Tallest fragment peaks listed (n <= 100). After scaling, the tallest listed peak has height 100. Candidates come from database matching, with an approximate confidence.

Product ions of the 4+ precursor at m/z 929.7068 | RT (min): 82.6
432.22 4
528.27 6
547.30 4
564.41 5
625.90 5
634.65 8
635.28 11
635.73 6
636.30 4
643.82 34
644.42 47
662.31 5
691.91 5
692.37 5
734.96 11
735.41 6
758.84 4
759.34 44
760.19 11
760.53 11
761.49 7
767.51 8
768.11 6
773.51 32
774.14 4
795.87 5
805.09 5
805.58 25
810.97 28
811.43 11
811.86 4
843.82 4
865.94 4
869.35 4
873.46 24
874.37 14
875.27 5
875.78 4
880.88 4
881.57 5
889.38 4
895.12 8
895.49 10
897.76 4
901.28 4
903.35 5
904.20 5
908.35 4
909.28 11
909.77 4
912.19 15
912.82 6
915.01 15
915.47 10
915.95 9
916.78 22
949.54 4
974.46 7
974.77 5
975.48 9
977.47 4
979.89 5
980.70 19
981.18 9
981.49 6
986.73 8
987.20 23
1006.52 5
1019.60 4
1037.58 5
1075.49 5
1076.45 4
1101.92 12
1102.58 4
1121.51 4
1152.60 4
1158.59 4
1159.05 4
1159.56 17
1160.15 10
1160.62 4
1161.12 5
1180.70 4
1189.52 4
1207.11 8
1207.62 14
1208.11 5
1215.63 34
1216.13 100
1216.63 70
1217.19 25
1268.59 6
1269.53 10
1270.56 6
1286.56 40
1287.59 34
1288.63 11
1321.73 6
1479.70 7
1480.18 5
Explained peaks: [(432.22, "y3 +WAR"), (547.30, "y4 +D"), (759.34, "y6 +PD"), (873.46, "y7 +N"), (974.46, "y8 +T"), (1075.49, "y9 +T"), (1189.52, "y10 +N"), (1286.56, "y11 +P"), (643.82, "y11^2+"), (1160.15, "y17^2+"), (1006.52, "b9"), (1121.51, "b10 +D"), (915.47, "b13^2+ +EFK[+304.2071]"), (1101.92, "b16^2+ +ENE"), (734.96, "b16^3+"), (1159.56, "b17^2+ +D"), (1215.63, "b18^2+ +L"), (810.97, "b18^3+"), (915.01, "b21^3+ +PNT"), (986.73, "b23^3+ +TN"), (1268.59, "y11-H2O"), (1269.53, "y11-NH3"), (760.19, "y6 isotope"), (874.37, "y7 isotope"), (1270.56, "y11-NH3 isotope"), (1287.59, "y11 isotope")]
Match: VAHLLQAC[+57.0215]IDEFK[+304.2071]ENEDLPNTTNPDDWAR [very high]
PTMs: carbamidomethylation on C8 and a TMTpro tag on K13; Share of listed intensity explained: 35%; Source protein: AAA ATPase forming ring-shaped complexes (arc, A0A291Q4L0); Residues: 522-550; Organism: Streptomyces formicae; Measured neutral mass: 3714.798 Da

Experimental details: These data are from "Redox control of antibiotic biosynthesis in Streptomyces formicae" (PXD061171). This one is from Streptomyces formicae. Peptides were produced with trypsin as the protease. MS2 spectra: CID, acquired on Orbitrap Eclipse. Fragment tolerance: 0.5 m/z.